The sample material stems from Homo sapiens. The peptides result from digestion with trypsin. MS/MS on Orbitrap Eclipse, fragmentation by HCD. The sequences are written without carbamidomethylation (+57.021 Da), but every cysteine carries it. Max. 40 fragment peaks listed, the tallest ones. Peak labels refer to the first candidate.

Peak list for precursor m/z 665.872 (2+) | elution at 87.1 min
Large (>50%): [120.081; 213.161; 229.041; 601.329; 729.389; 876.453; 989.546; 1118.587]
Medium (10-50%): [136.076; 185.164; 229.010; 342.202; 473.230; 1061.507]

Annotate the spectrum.
120.081: imm(F); 185.164: a2; 213.161: b2; 342.202: b3; 601.329: y5; 729.389: y6; 876.453: y7; 989.546: y8; 1118.587: y9

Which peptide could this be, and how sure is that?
{"VLELFQPSELR": "almost certain, 99%"}

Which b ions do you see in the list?
b2 and b3.

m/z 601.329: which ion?
The peak at m/z 601.329 belongs to y5, i.e. the last 5 residues (PSELR), charge 1+.

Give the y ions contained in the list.
y5, y6, y7, y8 and y9.